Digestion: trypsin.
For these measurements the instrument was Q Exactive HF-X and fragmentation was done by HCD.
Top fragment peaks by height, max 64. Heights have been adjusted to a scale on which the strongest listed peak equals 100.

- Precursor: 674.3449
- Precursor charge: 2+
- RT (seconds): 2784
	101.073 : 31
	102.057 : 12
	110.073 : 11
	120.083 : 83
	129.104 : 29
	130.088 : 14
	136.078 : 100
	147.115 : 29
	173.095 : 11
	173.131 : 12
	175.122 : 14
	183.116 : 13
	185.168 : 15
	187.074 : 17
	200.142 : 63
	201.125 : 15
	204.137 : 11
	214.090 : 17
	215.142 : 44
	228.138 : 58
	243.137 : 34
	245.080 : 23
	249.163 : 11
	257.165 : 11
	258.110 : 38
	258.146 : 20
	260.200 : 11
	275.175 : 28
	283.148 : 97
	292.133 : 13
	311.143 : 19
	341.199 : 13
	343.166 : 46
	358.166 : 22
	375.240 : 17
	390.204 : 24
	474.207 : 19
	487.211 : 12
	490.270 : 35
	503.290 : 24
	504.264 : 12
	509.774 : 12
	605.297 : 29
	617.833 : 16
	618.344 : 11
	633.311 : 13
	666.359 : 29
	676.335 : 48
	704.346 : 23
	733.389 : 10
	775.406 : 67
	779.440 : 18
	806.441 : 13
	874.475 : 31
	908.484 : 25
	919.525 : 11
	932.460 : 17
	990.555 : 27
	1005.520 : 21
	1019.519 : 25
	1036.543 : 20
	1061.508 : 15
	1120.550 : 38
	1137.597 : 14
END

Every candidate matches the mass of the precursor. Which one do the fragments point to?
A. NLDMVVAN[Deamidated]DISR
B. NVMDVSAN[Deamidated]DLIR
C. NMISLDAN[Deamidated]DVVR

Chosen: A (NLDMVVAN[Deamidated]DISR). b and y ions that find a matching peak: 12 for A, 1 for B and 1 for C.

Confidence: confident, 99%
Peak assignments: y1 at 175.122; y3 at 375.240; y4 at 490.270; y5 at 605.297; y6 at 676.335; y7 at 775.406; y8 at 874.475; y9 at 1005.520; y10 at 1120.550; b2 at 228.138; b3 at 343.166; b4 at 474.207; a2 at 200.142